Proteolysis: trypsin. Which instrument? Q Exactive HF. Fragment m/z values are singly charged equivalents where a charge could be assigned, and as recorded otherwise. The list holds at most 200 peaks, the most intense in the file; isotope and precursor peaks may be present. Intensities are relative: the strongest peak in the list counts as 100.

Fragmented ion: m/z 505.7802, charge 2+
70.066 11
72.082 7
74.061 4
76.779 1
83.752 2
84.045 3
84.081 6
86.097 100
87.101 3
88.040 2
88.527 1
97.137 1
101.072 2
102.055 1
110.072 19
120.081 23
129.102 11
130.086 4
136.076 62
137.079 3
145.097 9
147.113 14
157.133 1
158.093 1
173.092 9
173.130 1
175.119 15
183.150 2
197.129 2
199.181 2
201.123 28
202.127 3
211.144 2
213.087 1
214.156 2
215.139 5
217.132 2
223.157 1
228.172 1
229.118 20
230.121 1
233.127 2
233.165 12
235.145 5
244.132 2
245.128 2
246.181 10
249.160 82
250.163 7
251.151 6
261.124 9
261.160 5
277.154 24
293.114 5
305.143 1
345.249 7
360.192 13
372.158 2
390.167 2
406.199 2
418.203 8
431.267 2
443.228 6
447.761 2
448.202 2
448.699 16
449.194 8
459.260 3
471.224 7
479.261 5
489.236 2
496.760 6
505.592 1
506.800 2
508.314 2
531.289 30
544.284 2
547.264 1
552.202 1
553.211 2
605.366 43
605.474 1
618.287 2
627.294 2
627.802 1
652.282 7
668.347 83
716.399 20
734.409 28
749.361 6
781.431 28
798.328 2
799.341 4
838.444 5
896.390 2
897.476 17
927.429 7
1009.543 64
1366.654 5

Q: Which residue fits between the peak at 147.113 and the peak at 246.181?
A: The gap amounts to 99.068; the matching residue is valine (V) at residue mass 99.068.

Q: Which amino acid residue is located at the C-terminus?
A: K (lysine).

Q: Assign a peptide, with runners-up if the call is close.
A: LYQ(deam)PYVVK - 0.99

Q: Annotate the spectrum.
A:
m/z 147.113: y1
m/z 246.181: y2
m/z 345.249: y3
m/z 508.314: y4
m/z 605.366: y5
m/z 734.409: y6
m/z 897.476: y7
m/z 277.154: b2
m/z 406.199: b3
m/z 129.102: y1-H2O
m/z 130.086: y1-NH3
m/z 228.172: y2-H2O
m/z 249.160: a2
m/z 233.127: int(PY-CO)
m/z 261.124: int(PY)
m/z 293.114: int(YQ(deam))
m/z 360.192: int(PYV)
m/z 390.167: int(YQ(deam)P)
m/z 459.260: int(PYVV)
m/z 489.236: int(Q(deam)PYV)
m/z 70.066: immonium P
m/z 72.082: immonium V
m/z 84.081: immonium K-NH3
m/z 86.097: immonium L/I
m/z 136.076: immonium Y
m/z 87.101: immonium L/I 13C
m/z 137.079: immonium Y 13C
m/z 250.163: a2 13C

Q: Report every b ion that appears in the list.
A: b2 and b3.